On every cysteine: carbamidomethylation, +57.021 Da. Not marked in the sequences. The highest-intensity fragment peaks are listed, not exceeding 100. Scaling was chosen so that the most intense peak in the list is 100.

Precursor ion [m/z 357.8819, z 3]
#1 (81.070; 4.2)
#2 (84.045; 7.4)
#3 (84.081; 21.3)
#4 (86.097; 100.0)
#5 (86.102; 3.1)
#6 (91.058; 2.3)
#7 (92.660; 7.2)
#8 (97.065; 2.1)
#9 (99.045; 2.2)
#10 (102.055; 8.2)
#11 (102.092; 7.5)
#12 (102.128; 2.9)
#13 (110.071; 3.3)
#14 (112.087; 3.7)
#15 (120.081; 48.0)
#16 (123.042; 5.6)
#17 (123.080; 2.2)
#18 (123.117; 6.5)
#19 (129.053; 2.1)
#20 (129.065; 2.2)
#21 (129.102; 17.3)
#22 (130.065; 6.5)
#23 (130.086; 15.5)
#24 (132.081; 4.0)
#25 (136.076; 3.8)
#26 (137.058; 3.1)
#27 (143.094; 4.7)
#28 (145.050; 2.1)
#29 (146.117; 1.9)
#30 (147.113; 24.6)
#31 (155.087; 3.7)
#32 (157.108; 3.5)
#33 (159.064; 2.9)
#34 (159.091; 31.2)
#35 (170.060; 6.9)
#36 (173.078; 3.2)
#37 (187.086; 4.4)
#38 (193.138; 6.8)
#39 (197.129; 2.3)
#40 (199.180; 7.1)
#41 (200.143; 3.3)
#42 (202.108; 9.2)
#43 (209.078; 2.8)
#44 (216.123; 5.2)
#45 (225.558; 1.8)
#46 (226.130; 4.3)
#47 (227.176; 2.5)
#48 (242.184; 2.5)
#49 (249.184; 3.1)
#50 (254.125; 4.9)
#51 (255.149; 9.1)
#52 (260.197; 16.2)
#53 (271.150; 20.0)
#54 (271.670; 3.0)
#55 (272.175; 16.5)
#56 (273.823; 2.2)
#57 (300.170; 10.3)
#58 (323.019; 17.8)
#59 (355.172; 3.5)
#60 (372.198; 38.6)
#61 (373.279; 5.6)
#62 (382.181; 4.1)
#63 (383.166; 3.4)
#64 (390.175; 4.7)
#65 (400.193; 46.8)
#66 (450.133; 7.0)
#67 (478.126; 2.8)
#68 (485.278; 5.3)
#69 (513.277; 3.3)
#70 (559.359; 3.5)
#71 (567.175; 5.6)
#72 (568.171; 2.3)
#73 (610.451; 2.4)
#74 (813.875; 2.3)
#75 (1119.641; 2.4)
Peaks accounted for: 84.045 immonium E-H2O, 84.081 immonium K-NH3, 86.097 immonium L/I, 102.055 immonium E, 112.087 immonium R-NH3, 129.102 y1-H2O, 130.086 y1-NH3, 147.113 y1, 159.091 immonium W, 199.180 internal LL-CO, 227.176 internal LL, 242.184 y2-H2O, 254.125 b2-NH3, 260.197 y2, 271.150 b2, 271.670 y4-NH3^2, 272.175 internal IW-CO, 300.170 internal IW, 372.198 a3, 373.279 y3, 382.181 b3-H2O, 383.166 b3-NH3, 400.193 b3, 485.278 a4, 513.277 b4, 559.359 y4
Potential peptides: {"RNEIWLLK": 0.99}
Modified residues: none
Explained intensity: 63%
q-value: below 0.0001
Source protein: Heme-binding protein 1 (HEBP1, Q9NRV9)
Location: 181-188
Residues whose order the peaks leave open: R1-N2

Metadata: The sample was sourced from Homo sapiens. Recorded for this sample: strain: MO3.13 oligodendroglial cell line; material: cells; treatment: untreated control; medium: DMEM high glucose with 10% FBS. The protease here was trypsin. Instrument: Q Exactive (fragmentation by HCD).